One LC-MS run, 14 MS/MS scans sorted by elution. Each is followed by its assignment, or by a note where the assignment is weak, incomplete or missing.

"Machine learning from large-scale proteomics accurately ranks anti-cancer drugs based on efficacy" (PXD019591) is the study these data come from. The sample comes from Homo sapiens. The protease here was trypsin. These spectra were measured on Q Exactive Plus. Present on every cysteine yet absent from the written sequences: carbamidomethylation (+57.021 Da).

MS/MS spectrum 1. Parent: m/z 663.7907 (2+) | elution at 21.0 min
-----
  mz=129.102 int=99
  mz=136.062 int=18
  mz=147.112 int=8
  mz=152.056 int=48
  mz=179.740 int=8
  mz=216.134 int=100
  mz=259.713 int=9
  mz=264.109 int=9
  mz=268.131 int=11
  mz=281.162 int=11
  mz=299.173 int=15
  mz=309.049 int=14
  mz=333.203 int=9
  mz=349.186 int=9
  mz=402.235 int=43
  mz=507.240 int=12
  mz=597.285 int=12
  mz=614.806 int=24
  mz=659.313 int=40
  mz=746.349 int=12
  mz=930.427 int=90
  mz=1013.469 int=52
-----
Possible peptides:
  SKT[+79.9663]PSSPCPASK, probability 99%
Mods: phosphorylation on T3 | Species: Homo sapiens
Fragment assignments: 216.134: b2, 129.102: y1-H2O, 930.427: y9, 1013.469: y10-H3PO4, 402.235: y4, 659.313: y6, 614.806: p-H3PO4 2+, 299.173: b3-H3PO4, 746.349: y7, 507.240: y10-H3PO4 2+, 147.112: y1

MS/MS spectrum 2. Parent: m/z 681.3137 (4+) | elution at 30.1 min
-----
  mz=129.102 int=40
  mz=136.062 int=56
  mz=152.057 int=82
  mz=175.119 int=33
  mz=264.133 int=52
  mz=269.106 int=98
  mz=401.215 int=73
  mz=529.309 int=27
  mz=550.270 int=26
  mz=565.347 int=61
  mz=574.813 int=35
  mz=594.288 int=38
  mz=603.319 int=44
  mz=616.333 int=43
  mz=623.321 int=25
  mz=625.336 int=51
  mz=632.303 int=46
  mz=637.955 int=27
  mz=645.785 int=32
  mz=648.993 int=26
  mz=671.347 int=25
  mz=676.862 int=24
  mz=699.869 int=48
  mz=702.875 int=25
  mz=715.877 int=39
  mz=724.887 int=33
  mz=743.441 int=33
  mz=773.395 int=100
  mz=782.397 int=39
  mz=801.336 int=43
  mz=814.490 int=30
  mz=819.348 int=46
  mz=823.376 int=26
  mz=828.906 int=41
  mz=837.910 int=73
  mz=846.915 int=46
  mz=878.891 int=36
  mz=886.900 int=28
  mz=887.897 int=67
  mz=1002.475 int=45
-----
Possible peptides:
  SEKNEGSSIEDAQTS[+79.9663]QHATLKPER, probability 85%
Mods: phosphorylation on S15 | Species: Homo sapiens
Fragment assignments: 401.215: y3, 625.336: y11-H3PO4 2+, 846.915: y15-H3PO4 2+, 819.348: b8, 801.336: b8-H2O, 782.397: y14-H3PO4 2+, 574.813: y10-H3PO4 2+, 743.441: y6, 724.887: y13-H3PO4 2+, 175.119: y1, 886.900: y15-H2O 2+, 529.309: y4

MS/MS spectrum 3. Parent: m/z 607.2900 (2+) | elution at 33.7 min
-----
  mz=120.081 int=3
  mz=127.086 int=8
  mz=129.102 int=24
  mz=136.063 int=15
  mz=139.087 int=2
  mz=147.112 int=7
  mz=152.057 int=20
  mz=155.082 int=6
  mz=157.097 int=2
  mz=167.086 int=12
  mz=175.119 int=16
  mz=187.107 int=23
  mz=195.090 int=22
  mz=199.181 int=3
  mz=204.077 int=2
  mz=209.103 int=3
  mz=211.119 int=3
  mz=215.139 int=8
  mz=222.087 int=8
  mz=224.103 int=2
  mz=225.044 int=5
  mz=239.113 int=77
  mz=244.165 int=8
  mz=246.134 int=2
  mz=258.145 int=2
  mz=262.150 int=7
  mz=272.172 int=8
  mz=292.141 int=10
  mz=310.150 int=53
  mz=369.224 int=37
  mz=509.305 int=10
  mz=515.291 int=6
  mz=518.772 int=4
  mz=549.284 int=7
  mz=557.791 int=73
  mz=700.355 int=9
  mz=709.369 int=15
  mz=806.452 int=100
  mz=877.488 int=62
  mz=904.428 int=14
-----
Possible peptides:
  THAPSALS[+79.9663]PPR, probability 75%
  THAPS[+79.9663]ALSPPR, probability 20%
These differ only in where the modification sits.
Species: Homo sapiens
Fragment assignments for the first candidate: 806.452: y8-H3PO4, 239.113: b2, 877.488: y9-H3PO4, 310.150: b3, 369.224: y3, 175.119: y1, 904.428: y8, 292.141: b3-H2O, 272.172: y2, 211.119: a2, 209.103: internal HA

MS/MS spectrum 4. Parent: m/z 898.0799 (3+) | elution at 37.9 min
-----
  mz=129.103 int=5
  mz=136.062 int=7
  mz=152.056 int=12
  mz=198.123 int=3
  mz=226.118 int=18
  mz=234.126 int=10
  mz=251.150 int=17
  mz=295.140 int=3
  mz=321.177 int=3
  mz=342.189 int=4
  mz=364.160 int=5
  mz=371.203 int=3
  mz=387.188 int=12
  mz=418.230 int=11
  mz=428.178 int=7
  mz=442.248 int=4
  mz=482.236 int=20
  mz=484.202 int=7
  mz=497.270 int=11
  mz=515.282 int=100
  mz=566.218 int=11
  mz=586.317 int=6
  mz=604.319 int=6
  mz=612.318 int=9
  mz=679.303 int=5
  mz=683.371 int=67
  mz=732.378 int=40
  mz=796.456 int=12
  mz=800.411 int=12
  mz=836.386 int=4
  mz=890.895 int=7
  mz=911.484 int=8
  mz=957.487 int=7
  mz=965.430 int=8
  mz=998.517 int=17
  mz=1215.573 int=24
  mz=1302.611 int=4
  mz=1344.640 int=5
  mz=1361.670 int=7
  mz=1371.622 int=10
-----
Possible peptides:
  IHPQQQPQEESS[+79.9663]PQSDIPAPPSSK, probability 95%
Mods: phosphorylation on S12 | Species: Homo sapiens
Fragment assignments: 515.282: y5, 683.371: y7, 732.378: b6, 1215.573: b10, 482.236: internal PQQQ, 226.118: internal PQ, 998.517: y10, 251.150: b2, 796.456: y8, 497.270: y5-H2O, 418.230: y4, 1371.622: b12-H3PO4, 612.318: y12 2+, 911.484: y9, 957.487: b8, 484.202: internal PQEE, 428.178: internal PQSD, 586.317: y6, 604.319: b5, 129.103: y1-H2O, 1302.611: b11, 342.189: y7 2+, 198.123: internal PQ-CO, 321.177: y3

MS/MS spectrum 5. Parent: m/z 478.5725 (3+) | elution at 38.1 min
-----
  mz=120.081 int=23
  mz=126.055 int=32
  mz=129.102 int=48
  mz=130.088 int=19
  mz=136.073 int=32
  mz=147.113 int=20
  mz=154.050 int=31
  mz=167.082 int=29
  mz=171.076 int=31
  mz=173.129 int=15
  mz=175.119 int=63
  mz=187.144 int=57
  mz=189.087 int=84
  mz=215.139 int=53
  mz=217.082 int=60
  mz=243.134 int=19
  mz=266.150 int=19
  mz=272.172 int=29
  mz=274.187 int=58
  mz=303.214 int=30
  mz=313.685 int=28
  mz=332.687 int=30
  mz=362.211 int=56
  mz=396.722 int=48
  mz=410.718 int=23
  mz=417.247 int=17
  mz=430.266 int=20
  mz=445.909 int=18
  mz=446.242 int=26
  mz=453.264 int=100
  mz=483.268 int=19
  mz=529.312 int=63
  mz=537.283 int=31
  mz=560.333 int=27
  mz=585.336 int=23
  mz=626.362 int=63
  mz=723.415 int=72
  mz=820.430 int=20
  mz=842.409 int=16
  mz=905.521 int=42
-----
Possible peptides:
  SETILS[+79.9663]PPPEKR, probability 99%
Mods: phosphorylation on S6 | Species: Homo sapiens
Fragment assignments: 453.264: y8-H3PO4 2+, 189.087: a2, 723.415: y6, 175.119: y1, 529.312: y4, 626.362: y5, 217.082: b2, 187.144: internal TI-CO, 362.211: y6 2+, 215.139: internal TI, 396.722: y7-H3PO4 2+, 905.521: y8-H3PO4, 303.214: y2, 313.685: y5 2+, 560.333: y10-H3PO4 2+, 446.242: p-H3PO4 3+ iso1, 445.909: p-H3PO4 3+

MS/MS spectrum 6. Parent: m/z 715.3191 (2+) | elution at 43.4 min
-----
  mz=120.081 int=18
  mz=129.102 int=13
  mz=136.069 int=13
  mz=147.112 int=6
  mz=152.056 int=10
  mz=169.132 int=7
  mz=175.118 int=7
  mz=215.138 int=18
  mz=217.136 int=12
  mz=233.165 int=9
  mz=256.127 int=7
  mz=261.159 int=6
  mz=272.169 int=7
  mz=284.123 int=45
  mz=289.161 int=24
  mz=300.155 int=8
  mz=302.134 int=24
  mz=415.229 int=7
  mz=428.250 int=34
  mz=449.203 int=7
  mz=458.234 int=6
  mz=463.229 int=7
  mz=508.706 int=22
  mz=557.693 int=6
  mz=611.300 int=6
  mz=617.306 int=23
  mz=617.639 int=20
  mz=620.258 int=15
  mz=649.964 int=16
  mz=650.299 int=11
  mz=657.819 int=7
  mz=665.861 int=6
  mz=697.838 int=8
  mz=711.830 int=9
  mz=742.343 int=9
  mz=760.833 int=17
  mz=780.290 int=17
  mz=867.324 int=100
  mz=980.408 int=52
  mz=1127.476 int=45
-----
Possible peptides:
  KS[+79.9663]Y[+79.9663]SLKLM[+15.9949]QR, probability 45%
  KSY[+79.9663]S[+79.9663]LKLM[+15.9949]QR, probability 30%
  KS[+79.9663]YS[+79.9663]LKLM[+15.9949]QR, probability 15%
These differ only in where the modification sits.
Species: Homo sapiens
Fragment assignments for the first candidate: 867.324: b6, 980.408: b7, 1127.476: b8, 175.118: y1

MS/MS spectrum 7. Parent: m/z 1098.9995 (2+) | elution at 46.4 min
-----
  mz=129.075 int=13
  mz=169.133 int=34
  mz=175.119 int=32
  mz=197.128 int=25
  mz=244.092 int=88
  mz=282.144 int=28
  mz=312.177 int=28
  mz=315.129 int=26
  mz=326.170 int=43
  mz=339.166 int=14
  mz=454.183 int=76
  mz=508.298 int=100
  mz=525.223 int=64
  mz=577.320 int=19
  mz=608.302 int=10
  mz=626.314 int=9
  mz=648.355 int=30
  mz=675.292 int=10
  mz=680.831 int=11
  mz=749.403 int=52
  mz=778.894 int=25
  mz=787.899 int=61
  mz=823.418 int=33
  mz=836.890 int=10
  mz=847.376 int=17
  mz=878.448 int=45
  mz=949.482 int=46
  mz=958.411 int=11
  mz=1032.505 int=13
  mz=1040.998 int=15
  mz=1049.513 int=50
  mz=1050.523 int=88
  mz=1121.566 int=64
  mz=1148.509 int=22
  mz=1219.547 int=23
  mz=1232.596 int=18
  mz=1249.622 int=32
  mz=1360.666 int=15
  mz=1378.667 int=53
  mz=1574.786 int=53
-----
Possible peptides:
  [-17.0265]-QVAGDAPVEQATAETAS[+79.9663]PVHR, probability 99%
Mods: cyclisation to pyroglutamate on the N-terminus and phosphorylation on S17 | Species: Homo sapiens
Fragment assignments: 508.298: y4, 244.092: internal AGD, 1050.523: y10-H3PO4, 525.223: b6, 1121.566: y11-H3PO4, 787.899: y15-H3PO4 2+, 1378.667: y13-H3PO4, 1574.786: y15-H3PO4, 749.403: y7-H3PO4, 949.482: y9-H3PO4, 878.448: y8-H3PO4, 326.170: internal PVE, 169.133: internal PV-CO, 823.418: y16-H3PO4 2+, 1249.622: y12-H3PO4, 175.119: y1, 648.355: y6-H3PO4, 312.177: y2, 282.144: b3, 315.129: internal AGDA, 197.128: internal PV, 1219.547: y11, 1148.509: y10, 577.320: y5-H3PO4, 847.376: y7, 339.166: b4, 958.411: y8-H2O, 675.292: y5, 836.890: y15 2+, 626.314: internal PVEQAT

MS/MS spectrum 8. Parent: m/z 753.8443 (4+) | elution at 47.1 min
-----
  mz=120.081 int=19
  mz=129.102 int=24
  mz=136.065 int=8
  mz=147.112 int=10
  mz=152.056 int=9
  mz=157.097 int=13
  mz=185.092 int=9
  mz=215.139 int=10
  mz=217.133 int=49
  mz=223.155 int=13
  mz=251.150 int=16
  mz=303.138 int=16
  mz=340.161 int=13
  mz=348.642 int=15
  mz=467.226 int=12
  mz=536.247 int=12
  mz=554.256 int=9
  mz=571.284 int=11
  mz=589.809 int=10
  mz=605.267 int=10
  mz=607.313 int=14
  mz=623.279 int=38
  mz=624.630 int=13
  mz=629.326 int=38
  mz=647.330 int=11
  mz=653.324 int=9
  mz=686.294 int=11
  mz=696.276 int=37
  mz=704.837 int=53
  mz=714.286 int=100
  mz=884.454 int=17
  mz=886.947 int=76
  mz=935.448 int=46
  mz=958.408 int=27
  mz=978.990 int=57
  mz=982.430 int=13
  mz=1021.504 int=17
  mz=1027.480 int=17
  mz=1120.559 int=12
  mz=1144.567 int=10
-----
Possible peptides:
  HISESCPFPSPGGQLAEVHSVS[+79.9663]PEQGAK, probability 75%
  HISESCPFPSPGGQLAEVHS[+79.9663]VSPEQGAK, probability 15%
These differ only in where the modification sits.
Species: Homo sapiens
Fragment assignments for the first candidate: 714.286: b6, 886.947: y18-H3PO4 2+, 978.990: y20-H3PO4 2+, 629.326: y6, 696.276: b6-H2O, 958.408: b8, 129.102: y1-H2O, 120.081: immonium F, 884.454: y9-H3PO4, 1021.504: y10-H3PO4, 251.150: b2, 348.642: b6-H2O 2+, 340.161: internal PGGQ, 223.155: a2, 157.097: internal PS-CO, 982.430: y9, 536.247: b5-H2O, 467.226: b4, 686.294: a6, 147.112: y1, 554.256: b5, 185.092: internal PS

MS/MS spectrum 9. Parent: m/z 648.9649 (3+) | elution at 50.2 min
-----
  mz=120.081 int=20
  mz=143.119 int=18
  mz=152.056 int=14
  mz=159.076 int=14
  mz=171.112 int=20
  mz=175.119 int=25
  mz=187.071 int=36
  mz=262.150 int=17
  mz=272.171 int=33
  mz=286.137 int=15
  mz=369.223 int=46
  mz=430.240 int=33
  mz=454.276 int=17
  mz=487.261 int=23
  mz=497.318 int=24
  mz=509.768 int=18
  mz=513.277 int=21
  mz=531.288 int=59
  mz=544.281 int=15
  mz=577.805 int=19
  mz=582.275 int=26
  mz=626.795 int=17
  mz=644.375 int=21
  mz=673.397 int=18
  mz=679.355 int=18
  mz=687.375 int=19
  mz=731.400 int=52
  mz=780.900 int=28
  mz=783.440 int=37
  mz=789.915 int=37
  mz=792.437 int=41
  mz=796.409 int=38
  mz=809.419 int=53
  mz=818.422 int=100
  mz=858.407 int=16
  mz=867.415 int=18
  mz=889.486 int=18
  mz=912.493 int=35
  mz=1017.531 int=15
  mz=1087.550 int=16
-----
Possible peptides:
  LGGLRPES[+79.9663]PESLTS[+79.9663]VSR, probability 90%
  LGGLRPES[+79.9663]PESLTSVS[+79.9663]R, probability 5%
These differ only in where the modification sits.
Mods: phosphorylation on S8 and phosphorylation on S14 | Species: Homo sapiens
Fragment assignments for the first candidate: 531.288: y5-H3PO4, 731.400: y7-H3PO4, 792.437: b8-H3PO4, 430.240: y4-H3PO4, 175.119: y1, 497.318: b5, 644.375: y6-H3PO4, 171.112: b2, 509.768: b10-H3PO4 2+, 867.415: y16-H3PO4 2+, 889.486: b9-H3PO4, 143.119: a2, 262.150: y2

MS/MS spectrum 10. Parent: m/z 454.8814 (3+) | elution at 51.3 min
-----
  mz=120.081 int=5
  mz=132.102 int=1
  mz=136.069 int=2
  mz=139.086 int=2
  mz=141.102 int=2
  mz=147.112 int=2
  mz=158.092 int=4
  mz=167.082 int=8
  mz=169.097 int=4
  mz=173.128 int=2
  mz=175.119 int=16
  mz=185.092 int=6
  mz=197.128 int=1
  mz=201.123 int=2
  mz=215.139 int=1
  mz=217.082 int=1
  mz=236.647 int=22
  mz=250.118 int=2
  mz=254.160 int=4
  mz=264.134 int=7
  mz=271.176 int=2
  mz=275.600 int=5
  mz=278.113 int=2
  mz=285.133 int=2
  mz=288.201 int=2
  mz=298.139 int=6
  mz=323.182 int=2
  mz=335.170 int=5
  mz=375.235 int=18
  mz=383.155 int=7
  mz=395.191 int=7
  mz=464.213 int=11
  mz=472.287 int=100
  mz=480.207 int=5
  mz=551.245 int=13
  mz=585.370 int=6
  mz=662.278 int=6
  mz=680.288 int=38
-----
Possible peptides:
  SES[+79.9663]PPAELPSLR, probability 95%
Mods: phosphorylation on S3 | Species: Homo sapiens
Fragment assignments: 472.287: y4, 680.288: b7-H3PO4, 236.647: y4 2+, 375.235: y3, 175.119: y1, 551.245: b6-H3PO4, 167.082: internal PS-H2O, 383.155: b4-H3PO4, 395.191: internal PPAE, 185.092: internal PS, 298.139: internal PAE, 585.370: y5, 480.207: b5-H3PO4, 158.092: y1-NH3, 169.097: internal PA, 173.128: internal SL-CO, 288.201: y2, 141.102: internal PA-CO, 271.176: y2-NH3, 201.123: internal SL, 217.082: b2

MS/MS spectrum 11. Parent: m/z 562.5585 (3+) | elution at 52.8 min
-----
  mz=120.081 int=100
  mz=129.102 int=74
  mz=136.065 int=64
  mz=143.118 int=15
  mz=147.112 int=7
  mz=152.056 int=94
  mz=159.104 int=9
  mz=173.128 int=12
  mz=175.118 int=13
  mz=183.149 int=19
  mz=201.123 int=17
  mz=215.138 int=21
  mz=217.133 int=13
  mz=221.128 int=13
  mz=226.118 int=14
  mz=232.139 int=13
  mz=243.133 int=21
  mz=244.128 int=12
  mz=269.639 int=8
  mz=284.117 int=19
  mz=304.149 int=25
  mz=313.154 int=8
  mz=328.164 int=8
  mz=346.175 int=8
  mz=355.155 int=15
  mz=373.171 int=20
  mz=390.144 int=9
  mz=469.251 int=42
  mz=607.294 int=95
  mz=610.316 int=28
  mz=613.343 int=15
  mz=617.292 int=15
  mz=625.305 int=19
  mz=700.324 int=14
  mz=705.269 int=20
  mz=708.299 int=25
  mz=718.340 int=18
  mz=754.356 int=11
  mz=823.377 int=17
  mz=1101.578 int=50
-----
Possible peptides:
  DKEPFTFSS[+79.9663]PAS[+79.9663]GR, probability 65%
  DKEPFTFS[+79.9663]SPAS[+79.9663]GR, probability 30%
These differ only in where the modification sits.
Species: Homo sapiens
Fragment assignments for the first candidate: 120.081: immonium F, 469.251: y5-H3PO4, 373.171: b3, 284.117: y5 2+, 718.340: b6, 617.292: b5, 700.324: b6-H2O, 226.118: b2-H2O, 232.139: y2, 175.118: y1, 244.128: b2, 328.164: internal PFT-H2O, 346.175: internal PFT

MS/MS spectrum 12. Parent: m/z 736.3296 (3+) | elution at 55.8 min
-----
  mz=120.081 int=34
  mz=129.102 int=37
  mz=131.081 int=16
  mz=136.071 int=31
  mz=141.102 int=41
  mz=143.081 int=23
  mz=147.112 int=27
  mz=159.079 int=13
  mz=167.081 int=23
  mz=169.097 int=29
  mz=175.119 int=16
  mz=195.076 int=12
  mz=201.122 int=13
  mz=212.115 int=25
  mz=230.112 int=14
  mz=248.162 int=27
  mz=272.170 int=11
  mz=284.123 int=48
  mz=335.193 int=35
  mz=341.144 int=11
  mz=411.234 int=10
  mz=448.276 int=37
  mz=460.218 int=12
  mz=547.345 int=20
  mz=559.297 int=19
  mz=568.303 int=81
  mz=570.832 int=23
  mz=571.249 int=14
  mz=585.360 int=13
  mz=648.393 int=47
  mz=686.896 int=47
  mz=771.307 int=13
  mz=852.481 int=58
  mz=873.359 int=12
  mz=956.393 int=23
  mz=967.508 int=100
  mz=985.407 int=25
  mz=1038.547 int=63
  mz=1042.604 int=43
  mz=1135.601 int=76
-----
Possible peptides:
  AASADS[+79.9663]TTEGTPADGFTVLSTK, probability 40%
  AASADSTT[+79.9663]EGTPADGFTVLSTK, probability 20%
  AASADST[+79.9663]TEGTPADGFTVLSTK, probability 20%
  AAS[+79.9663]ADSTTEGTPADGFTVLSTK, probability 5%
These differ only in where the modification sits.
Species: Homo sapiens
Fragment assignments for the first candidate: 967.508: y9, 568.303: y11 2+, 1135.601: y11, 1038.547: y10, 852.481: y8, 284.123: internal PAD, 648.393: y6, 141.102: internal PA-CO, 129.102: y1-H2O, 448.276: y4, 335.193: y3, 120.081: immonium F, 169.097: internal PA, 147.112: y1, 248.162: y2, 143.081: b2, 547.345: y5, 559.297: y11-H2O 2+, 230.112: b3, 201.122: internal TV, 873.359: b10-H3PO4, 341.144: internal PADG

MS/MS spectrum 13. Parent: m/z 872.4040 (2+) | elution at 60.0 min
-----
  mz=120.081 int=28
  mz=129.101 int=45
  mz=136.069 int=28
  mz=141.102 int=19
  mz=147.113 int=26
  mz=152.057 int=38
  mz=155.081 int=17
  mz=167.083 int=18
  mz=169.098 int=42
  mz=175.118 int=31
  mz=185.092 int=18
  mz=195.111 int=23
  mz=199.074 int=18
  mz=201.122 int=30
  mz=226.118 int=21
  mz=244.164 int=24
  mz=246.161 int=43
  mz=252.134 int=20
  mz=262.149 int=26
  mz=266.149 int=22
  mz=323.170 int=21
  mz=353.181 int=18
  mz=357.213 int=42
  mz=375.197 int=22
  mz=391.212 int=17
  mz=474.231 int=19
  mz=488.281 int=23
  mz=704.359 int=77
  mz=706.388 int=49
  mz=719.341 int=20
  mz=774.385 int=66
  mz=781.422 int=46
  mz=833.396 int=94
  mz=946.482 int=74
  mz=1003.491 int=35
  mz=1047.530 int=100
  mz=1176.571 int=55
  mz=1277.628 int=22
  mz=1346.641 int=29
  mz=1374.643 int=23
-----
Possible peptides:
  LSVS[+79.9663]TETLESELEAR, probability 95%
Mods: phosphorylation on S4 | Species: Homo sapiens
Fragment assignments: 1047.530: y9, 833.396: y7, 704.359: y6, 946.482: y8, 1176.571: y10, 175.118: y1, 201.122: b2, 1346.641: y12-H3PO4, 488.281: y4, 375.197: y3, 1277.628: y11

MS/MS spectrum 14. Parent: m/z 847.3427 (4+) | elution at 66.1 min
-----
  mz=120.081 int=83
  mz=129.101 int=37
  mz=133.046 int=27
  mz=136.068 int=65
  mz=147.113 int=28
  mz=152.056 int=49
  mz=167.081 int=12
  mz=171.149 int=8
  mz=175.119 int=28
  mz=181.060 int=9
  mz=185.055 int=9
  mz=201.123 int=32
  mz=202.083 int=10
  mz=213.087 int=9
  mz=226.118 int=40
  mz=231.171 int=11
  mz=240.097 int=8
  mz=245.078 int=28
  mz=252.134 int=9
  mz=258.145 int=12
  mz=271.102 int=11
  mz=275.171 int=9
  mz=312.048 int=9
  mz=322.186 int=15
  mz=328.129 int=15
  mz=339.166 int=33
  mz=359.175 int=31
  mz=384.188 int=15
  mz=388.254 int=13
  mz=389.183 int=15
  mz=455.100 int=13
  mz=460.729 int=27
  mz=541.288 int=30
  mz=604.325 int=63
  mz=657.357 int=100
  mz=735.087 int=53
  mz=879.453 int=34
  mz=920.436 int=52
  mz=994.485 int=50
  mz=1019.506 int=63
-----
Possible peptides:
  LPPTFFCGVCS[+79.9663]DTDEDNGNGEDFQSELQK, probability 50%
  LPPTFFCGVCSDT[+79.9663]DEDNGNGEDFQSELQK, probability 40%
These differ only in where the modification sits.
Species: Homo sapiens
Fragment assignments for the first candidate: 120.081: immonium F, 604.325: y5, 1019.506: b9, 920.436: b8, 994.485: y8, 129.101: y1-H2O, 879.453: y7, 147.113: y1, 388.254: y3, 258.145: y2-NH3, 275.171: y2